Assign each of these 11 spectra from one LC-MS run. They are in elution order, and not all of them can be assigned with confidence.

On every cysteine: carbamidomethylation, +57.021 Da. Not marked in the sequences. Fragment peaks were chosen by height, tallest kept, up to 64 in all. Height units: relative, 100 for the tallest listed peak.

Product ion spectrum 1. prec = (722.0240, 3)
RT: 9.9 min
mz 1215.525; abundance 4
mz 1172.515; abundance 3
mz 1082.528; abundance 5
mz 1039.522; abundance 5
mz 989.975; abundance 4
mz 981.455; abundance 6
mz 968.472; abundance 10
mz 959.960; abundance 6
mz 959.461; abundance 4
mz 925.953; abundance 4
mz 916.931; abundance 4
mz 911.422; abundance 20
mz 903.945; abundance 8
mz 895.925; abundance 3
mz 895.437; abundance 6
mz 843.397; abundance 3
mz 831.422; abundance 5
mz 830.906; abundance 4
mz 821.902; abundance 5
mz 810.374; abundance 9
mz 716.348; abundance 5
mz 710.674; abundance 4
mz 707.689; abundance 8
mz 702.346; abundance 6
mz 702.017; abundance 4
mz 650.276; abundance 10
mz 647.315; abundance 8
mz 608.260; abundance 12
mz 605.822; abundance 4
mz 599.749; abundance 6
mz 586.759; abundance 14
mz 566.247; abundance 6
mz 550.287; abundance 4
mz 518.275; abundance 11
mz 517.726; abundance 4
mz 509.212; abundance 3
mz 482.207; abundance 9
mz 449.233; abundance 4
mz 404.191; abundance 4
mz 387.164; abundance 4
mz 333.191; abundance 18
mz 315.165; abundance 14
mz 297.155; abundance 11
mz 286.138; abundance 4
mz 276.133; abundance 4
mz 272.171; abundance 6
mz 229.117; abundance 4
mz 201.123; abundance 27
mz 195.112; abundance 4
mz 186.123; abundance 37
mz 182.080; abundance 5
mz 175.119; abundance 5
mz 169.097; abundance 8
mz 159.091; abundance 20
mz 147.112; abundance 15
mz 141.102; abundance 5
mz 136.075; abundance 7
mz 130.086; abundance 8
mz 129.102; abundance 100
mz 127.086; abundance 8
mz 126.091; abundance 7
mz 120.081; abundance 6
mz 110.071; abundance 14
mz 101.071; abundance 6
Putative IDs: {"GKEFQQINHK(carb)TYEGQWK": "fair"}
Ions assigned:
y1 +K	147.11
y2 +W	333.19
y4 +GQ	518.28
y5 +E	647.32
y6 +Y	810.37
y7 +T	911.42
y15 2+	989.98
b2 +GK	186.12
b3 +E	315.17
b9	1082.53
y1-H2O	129.10
y1-NH3	130.09
y14-NH3 2+	916.93
y15-NH3 2+	981.46
b2-NH3	169.10
b3-H2O	297.16
b14-H2O 2+	843.40
p-NH3 3+	716.35
int. FQ	276.13
int. FQQ	404.19
immonium Q	101.07
immonium H	110.07
immonium F	120.08
immonium Y	136.08
immonium W	159.09

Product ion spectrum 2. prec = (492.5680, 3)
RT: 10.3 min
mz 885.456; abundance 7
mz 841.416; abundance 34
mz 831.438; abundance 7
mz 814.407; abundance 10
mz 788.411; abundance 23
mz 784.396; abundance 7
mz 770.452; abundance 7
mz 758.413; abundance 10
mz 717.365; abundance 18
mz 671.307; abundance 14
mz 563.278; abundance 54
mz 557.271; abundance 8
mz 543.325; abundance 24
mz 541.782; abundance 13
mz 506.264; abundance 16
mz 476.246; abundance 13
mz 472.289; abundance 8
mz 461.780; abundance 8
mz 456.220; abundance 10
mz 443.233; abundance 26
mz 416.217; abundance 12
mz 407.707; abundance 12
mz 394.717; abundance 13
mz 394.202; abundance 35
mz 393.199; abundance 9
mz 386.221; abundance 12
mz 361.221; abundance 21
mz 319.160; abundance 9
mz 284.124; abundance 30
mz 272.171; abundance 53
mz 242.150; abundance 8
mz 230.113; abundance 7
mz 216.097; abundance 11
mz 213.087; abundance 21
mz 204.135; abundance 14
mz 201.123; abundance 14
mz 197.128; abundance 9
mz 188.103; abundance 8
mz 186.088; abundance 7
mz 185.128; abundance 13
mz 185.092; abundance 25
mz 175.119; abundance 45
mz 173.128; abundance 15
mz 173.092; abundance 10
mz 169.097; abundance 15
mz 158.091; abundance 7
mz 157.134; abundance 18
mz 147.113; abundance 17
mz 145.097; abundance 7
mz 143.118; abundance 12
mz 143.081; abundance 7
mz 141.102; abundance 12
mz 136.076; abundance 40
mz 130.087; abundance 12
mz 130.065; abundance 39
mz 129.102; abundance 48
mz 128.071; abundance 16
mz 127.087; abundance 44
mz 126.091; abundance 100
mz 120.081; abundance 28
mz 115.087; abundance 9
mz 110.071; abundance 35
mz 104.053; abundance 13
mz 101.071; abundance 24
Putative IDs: {"NTQWDPK(ac)SDSVR as its M+1 isotope": "tentative"}
Ions assigned:
y1 +R	175.12
y3 +SV	361.22
y4 +D	476.25
y5 +S	563.28
b2 +NT	216.10
y1-NH3	158.09
y4-NH3 2+	230.11
y9-H2O 2+	557.27
a2	188.10
immonium Q	101.07
immonium K(ac)-NH3	126.09
immonium K(ac)	143.12

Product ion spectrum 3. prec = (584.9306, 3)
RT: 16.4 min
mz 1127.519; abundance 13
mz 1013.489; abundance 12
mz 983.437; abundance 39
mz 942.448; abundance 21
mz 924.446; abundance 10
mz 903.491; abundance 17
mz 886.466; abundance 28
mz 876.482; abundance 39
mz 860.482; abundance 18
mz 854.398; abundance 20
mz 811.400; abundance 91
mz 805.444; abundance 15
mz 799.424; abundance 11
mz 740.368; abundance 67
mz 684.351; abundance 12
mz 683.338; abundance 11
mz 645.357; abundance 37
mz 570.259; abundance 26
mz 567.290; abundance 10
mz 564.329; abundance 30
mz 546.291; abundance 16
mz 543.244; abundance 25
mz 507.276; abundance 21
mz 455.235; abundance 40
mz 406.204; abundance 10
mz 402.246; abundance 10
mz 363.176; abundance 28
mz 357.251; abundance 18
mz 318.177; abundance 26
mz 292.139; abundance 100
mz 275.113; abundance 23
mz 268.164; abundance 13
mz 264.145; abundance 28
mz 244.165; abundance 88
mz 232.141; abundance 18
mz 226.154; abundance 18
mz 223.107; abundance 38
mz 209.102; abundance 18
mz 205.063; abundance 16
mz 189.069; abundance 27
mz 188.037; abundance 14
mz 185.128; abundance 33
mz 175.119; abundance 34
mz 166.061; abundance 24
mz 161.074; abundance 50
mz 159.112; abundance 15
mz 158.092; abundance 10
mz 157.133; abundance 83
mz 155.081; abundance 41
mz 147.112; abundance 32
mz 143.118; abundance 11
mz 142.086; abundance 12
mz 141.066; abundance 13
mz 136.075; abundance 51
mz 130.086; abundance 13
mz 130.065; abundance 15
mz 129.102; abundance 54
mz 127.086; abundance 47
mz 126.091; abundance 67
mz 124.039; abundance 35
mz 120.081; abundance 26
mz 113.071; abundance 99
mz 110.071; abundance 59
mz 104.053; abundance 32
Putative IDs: {"GM(ox)SYK(ac)NAMAGLDHGGGK as its M+1 isotope": "fair", "GM(ox)SYK(ac)N(deam)AMAGLDHGGGK": "speculative"}
Either deamidation, or the instrument picked a heavier isotope.
Protein match: Valine dehydrogenase (vdh, Q06539); Protein's organism: Streptomyces coelicolor
Ions assigned, taking the likeliest candidate:
y1 +K	147.11
y4 +GGG	318.18
y5 +H	455.24
y6 +D	570.26
y7 +L	683.34
y8 +G	740.37
y9 +A	811.40
y9 2+	406.20
y10 +M	942.45
y11 +A	1013.49
y12 +N	1127.52
b2 +GM(ox)	205.06
y1-H2O	129.10
y1-NH3	130.09
y10-H2O	924.45
b2-CH4SO	141.07
immonium M	104.05
immonium H	110.07
immonium K(ac)-NH3	126.09
immonium Y	136.08
immonium K(ac)	143.12

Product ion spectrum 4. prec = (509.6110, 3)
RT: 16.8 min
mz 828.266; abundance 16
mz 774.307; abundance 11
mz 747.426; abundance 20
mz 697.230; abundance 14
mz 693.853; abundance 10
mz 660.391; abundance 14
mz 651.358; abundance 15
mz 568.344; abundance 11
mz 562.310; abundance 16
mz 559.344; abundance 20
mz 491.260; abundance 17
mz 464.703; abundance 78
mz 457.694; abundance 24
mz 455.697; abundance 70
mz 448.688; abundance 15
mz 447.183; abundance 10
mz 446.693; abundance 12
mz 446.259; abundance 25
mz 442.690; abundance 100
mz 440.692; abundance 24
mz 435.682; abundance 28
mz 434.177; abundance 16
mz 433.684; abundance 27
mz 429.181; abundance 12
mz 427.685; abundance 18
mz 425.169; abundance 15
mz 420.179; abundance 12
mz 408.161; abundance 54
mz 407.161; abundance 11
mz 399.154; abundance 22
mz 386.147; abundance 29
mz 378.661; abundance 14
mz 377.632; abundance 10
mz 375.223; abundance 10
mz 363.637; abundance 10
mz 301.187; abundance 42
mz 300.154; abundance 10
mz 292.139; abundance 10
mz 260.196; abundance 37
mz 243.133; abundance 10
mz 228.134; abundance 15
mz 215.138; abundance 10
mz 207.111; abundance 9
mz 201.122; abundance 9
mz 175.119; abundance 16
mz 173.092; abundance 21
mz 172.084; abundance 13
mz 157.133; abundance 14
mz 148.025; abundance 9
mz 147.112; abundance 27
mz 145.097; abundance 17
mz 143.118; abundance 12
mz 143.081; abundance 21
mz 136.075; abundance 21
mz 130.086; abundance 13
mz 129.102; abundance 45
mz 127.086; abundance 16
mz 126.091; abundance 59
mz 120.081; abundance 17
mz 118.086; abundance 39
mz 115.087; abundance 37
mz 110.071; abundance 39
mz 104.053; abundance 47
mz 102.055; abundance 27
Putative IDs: {"K(carb)HGLTAESTLADLK": "good", "(carb)-KHGLTAESTLADLK": "speculative"}
These differ only in where the modification sits.
Chemical formula: C65H111N19O23; Protein match: Secreted substrate-binding protein (SCO6065, Q9X832); Protein's organism: Streptomyces coelicolor
Ions assigned, taking the likeliest candidate:
y1 +K	147.11
y2 +L	260.20
y3 +D	375.22
y4 +A	446.26
y5 +L	559.34
y6 +T	660.39
y7 +S	747.43
b6	651.36
y1-H2O	129.10
y1-NH3	130.09
b2-NH3	292.14
b5-H2O	562.31
immonium E	102.06
immonium H	110.07

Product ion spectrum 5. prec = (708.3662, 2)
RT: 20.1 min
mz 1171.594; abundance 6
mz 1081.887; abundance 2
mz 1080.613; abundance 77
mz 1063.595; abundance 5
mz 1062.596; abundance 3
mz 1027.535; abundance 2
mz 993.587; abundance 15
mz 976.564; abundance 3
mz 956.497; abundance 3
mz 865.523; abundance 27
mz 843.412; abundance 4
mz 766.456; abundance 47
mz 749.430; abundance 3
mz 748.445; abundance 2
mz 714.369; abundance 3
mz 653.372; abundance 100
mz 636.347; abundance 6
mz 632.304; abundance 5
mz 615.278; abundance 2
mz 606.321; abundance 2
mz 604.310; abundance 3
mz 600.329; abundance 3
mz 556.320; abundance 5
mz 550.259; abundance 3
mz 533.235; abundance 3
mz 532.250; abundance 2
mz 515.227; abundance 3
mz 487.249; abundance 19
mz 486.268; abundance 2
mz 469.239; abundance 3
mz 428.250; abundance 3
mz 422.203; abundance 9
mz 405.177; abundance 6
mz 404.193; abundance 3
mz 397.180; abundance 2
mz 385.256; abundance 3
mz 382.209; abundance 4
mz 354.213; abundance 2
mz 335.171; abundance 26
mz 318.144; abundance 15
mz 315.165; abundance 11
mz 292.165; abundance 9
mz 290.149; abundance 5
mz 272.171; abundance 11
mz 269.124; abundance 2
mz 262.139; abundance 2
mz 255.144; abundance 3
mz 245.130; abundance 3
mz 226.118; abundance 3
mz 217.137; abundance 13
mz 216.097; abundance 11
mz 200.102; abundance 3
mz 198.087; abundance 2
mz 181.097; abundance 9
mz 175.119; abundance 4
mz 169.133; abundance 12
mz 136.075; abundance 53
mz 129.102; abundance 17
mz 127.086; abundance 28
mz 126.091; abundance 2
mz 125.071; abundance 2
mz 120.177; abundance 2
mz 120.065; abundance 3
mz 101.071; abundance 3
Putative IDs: {"LMGSALENLPQDK": "good"}
Chemical formula: C60H102N16O21S; Protein match: Probable adenylyltransferase/sulfurtransferase MoeZ (SCO5178, Q9FCL0); Protein's organism: Streptomyces coelicolor; Cleavage: one end was not made by the enzyme
Ions assigned:
y2 +DK	262.14
y4 +PQ	487.25
y5 +L	600.33
y6 +N	714.37
y7 +E	843.41
y8 +L	956.50
y9 +A	1027.54
y11 +GS	1171.59
b2 +LM	245.13
y1-H2O	129.10
y4-H2O	469.24
a2	217.14
immonium Q	101.07

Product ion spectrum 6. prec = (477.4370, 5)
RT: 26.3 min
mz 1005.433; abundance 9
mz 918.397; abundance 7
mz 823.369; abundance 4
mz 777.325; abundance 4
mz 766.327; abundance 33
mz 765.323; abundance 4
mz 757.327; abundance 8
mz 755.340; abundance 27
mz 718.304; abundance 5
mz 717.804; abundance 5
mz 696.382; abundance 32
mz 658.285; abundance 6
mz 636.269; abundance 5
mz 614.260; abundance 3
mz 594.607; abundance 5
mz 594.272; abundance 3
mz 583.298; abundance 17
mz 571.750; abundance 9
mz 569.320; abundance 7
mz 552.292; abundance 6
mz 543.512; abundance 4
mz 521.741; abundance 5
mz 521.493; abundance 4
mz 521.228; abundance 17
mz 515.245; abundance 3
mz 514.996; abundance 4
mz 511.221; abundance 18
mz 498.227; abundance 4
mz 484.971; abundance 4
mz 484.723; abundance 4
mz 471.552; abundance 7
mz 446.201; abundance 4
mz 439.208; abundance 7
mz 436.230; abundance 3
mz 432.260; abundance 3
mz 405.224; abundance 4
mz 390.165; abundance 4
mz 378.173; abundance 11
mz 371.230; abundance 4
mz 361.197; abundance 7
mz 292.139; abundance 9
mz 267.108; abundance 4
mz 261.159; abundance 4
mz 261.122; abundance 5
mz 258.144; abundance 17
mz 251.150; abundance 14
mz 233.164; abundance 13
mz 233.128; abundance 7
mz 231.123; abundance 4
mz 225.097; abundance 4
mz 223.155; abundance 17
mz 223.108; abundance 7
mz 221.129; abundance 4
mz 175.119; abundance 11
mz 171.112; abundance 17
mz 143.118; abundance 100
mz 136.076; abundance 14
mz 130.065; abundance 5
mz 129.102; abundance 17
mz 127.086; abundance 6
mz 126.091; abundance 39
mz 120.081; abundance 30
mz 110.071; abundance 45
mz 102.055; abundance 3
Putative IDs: {"GLLFK(ac)HIPYEHSYPHCWR as its M+1 isotope": "firm"}
Chemical formula: C113H156N30O26S; Protein match: Isoleucine--tRNA ligase (ileS, Q9S2X5); Protein's organism: Streptomyces coelicolor
Ions assigned:
y1 +R	175.12
y2 +W	361.20
y3 +C	521.23
y4 +H	658.29
y5 +P	755.34
y5 2+	378.17
y6 +Y	918.40
y7 +S	1005.43
y8 2+ +H	571.75
y9 2+ +E	636.27
y10 2+ +Y	717.80
y11 2+ +P	766.33
y11 3+	511.22
y13 3+ +HI	594.61
b2 +GL	171.11
y11-H2O 2+	757.33
a2	143.12
int. HI-CO	223.16
int. HS	225.10
int. PY-CO	233.13
int. LF-CO	233.16
int. HI	251.15
int. PY	261.12
int. LF	261.16
int. EH	267.11
int. PYE	390.17
immonium E	102.06
immonium H	110.07
immonium F	120.08
immonium K(ac)-NH3	126.09
immonium Y	136.08
y10 2+ M+1	718.30

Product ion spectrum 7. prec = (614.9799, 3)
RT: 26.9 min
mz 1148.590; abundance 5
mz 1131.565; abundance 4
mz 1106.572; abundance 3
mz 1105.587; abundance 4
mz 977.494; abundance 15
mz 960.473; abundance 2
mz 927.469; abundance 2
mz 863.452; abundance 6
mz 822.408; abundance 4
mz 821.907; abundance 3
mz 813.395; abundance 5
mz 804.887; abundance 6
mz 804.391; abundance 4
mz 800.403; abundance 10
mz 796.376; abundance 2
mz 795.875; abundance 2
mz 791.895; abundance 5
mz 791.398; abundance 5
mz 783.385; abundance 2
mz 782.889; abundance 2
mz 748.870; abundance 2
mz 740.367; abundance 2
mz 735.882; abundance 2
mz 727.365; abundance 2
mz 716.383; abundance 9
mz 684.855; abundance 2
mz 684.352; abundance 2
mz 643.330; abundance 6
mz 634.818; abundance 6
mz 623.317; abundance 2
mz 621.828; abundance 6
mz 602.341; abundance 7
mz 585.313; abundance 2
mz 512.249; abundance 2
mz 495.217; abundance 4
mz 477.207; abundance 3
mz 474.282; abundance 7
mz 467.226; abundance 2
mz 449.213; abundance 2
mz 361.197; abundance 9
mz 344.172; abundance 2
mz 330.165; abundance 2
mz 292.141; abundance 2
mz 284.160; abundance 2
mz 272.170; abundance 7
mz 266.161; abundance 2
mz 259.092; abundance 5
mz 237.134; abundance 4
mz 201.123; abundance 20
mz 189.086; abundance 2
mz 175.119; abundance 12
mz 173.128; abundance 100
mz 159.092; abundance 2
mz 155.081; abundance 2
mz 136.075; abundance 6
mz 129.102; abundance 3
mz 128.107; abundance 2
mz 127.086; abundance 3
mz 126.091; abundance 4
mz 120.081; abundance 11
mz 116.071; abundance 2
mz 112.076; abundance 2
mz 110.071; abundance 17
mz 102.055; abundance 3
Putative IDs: {"SLEEVHK(carb)NFNQLWR": "good"}
Chemical formula: C82H123N25O24; Protein match: Peptidoglycan bridge formation glycyltransferase FemX (SCO3904, Q9X8U0); Protein's organism: Streptomyces coelicolor
Ions assigned:
y1 +R	175.12
y2 +W	361.20
y3 +L	474.28
y4 +Q	602.34
y5 +N	716.38
y6 +F	863.45
y7 +N	977.49
y8 +K(carb)	1148.59
y9 2+ +H	643.33
y12 2+ +EEV	821.91
b2 +SL	201.12
b3 +E	330.17
y2-NH3	344.17
y4-NH3	585.31
y7-NH3	960.47
y8-NH3	1131.57
y9-NH3 2+	634.82
y10-NH3 2+	684.35
y11-NH3 2+	748.87
y12-NH3 2+	813.40
a2	173.13
int. VH	237.13
int. EE	259.09
int. EEVH	495.22
immonium E	102.06
immonium H	110.07
immonium F	120.08
immonium W	159.09
y10-NH3 2+ M+1	684.86
y12 2+ M+1	822.41

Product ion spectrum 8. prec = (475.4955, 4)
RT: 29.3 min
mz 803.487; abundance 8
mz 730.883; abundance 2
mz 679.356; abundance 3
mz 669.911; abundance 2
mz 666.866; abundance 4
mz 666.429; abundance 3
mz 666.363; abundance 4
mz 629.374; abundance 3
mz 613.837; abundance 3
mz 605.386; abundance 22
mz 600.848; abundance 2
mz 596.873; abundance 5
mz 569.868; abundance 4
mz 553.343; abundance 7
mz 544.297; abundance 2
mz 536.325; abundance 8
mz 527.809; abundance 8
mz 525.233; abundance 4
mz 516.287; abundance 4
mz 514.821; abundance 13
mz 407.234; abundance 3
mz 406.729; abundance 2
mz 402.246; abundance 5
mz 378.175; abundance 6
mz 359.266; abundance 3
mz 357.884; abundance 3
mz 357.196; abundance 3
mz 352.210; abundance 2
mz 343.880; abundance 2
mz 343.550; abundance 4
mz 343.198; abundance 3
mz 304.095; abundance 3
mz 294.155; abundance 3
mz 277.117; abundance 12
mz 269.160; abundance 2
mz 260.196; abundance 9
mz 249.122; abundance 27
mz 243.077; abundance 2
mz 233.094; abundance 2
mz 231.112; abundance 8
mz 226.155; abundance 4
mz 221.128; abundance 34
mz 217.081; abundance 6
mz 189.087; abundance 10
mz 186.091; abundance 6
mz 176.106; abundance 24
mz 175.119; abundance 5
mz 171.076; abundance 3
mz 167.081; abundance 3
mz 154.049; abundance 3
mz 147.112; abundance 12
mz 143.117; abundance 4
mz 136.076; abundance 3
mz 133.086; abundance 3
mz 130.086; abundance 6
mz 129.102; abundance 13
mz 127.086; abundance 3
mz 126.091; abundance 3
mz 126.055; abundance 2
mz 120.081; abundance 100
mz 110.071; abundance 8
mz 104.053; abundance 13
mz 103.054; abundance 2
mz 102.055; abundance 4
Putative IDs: unidentified

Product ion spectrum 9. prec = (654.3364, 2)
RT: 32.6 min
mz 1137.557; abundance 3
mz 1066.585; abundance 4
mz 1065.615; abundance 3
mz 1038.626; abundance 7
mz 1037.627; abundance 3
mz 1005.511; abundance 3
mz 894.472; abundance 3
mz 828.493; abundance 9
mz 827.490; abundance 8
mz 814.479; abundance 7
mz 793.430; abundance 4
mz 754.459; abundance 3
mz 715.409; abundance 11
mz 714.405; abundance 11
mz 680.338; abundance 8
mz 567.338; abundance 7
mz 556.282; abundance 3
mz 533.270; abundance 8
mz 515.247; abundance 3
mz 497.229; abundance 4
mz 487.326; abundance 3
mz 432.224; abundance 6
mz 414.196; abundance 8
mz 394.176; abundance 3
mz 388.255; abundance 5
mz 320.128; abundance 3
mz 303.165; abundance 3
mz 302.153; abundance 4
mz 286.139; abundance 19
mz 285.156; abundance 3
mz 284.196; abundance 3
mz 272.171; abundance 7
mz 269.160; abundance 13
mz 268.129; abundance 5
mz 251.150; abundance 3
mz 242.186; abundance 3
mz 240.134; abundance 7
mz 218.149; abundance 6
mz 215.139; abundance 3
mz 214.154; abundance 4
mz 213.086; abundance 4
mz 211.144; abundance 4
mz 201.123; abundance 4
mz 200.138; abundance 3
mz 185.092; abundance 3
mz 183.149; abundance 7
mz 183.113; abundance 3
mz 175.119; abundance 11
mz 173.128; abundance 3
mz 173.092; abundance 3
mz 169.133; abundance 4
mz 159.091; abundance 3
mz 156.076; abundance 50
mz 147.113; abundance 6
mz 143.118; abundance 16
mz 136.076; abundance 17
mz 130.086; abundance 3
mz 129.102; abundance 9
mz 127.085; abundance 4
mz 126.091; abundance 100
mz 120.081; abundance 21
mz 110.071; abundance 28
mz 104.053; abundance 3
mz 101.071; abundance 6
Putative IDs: {"K(ac)DQTLFTYLH": "firm"}
Chemical formula: C61H90N14O18; Protein match: Alanine dehydrogenase (SCO1773, Q9S227); Protein's organism: Streptomyces coelicolor; Cleavage: one end was not made by the enzyme
Ions assigned:
y1 +H	156.08
y2 +L	269.16
y3 +Y	432.22
y4 +T	533.27
y5 +F	680.34
y6 +L	793.43
y7 +T	894.47
y9 +DQ	1137.56
b2 +K(ac)D	286.14
b3 +Q	414.20
b4 +T	515.25
y2-H2O	251.15
y8-NH3	1005.51
b2-H2O	268.13
b4-H2O	497.23
a1	143.12
int. TL	215.14
immonium Q	101.07
immonium H	110.07
immonium F	120.08
immonium K(ac)-NH3	126.09
immonium Y	136.08

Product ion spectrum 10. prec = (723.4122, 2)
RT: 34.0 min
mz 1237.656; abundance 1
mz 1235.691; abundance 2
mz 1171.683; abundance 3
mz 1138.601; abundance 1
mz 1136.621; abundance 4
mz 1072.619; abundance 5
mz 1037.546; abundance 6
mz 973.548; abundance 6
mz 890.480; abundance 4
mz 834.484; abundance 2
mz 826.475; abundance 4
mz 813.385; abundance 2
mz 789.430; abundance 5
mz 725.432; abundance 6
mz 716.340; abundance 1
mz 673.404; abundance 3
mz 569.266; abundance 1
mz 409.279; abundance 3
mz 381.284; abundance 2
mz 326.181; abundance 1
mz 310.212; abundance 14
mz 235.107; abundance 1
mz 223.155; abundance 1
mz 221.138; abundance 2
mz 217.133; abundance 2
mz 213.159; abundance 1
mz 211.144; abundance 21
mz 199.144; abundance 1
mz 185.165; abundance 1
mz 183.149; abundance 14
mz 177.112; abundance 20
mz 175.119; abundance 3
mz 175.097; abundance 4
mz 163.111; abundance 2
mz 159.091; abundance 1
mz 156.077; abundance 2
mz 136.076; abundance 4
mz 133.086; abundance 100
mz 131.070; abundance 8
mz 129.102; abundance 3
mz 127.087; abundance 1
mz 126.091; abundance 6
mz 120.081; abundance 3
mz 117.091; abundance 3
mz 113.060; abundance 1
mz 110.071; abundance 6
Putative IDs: {"PLVVFTPK(ac)SM(ox)LR": "firm"}
Chemical formula: C67H112N16O17S; Protein match: Multifunctional 2-oxoglutarate metabolism enzyme (SCO5281, Q9FBR4); Protein's organism: Streptomyces coelicolor
Ions assigned:
y1 +R	175.12
y6	789.43
y7 +T	890.48
y8 +F	1037.55
y9 +V	1136.62
y10 +V	1235.69
b2 +PL	211.14
b3 +V	310.21
b4 +V	409.28
y6-CH4SO	725.43
y7-CH4SO	826.48
y8-CH4SO	973.55
y9-CH4SO	1072.62
y10-CH4SO	1171.68
a2	183.15
a4	381.28
immonium F	120.08
immonium K(ac)-NH3	126.09

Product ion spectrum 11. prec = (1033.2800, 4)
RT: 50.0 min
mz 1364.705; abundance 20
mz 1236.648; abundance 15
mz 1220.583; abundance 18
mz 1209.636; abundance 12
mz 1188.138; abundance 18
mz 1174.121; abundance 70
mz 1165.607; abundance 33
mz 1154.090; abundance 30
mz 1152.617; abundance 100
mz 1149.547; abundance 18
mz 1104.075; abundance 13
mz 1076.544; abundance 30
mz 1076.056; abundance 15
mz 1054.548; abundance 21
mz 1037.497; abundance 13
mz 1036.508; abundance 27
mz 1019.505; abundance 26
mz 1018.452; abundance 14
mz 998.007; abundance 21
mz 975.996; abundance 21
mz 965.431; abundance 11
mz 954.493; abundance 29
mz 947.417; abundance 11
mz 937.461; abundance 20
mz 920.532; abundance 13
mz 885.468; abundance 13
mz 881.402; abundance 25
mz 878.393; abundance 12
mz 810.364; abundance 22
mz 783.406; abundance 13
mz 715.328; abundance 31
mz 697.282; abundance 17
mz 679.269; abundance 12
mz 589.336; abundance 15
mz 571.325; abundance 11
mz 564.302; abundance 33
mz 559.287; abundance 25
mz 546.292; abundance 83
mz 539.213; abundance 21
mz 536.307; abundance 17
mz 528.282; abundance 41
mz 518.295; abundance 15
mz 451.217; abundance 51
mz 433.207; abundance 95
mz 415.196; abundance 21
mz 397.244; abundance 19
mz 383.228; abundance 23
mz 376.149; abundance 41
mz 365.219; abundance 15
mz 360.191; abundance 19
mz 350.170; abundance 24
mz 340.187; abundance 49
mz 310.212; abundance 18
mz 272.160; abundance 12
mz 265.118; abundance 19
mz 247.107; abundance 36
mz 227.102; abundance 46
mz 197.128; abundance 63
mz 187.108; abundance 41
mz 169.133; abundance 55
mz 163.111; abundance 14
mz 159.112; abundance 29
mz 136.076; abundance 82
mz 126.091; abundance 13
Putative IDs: {"SVYTLPELPYDYSALAPVISPEIIELHHDK(ac)HHAAYV": "good"}
Chemical formula: C193H285N45O56; Protein match: Superoxide dismutase [Fe-Zn] 1 (sodF1, O51917); Protein's organism: Streptomyces coelicolor; Cleavage: one end was not made by the enzyme
Ions assigned:
y16 2+	976.00
y17 2+ +S	1019.51
y18 2+ +I	1076.06
y20 2+ +PV	1174.12
y21 2+ +A	1209.64
y28 3+	1076.54
b2 +SV	187.11
b3 +Y	350.17
b4 +T	451.22
b5 +L	564.30
b32 3+	1236.65
y8-NH3	965.43
y20-NH3 2+	1165.61
b4-H2O	433.21
b5-H2O	546.29
b8-H2O	885.47
a2	159.11
a5	536.31
int. SAL	272.16
int. PVI	310.21
int. LPE	340.19
int. PYD	376.15
int. PVIS	397.24
int. PYDY	539.21
int. PYDYSA	697.28
int. PELPYD	715.33
immonium K(ac)-NH3	126.09
immonium Y	136.08

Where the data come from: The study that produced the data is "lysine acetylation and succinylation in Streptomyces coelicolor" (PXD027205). The sample analysed here came from Streptomyces coelicolor. Recorded for this sample: strain: M145; material: mycelium cells; medium: TSB with 50 mM glucose; time: log phase, 2 days. Protein cleavage by trypsin. MS instrument: Q Exactive HF-X | fragmentation: HCD.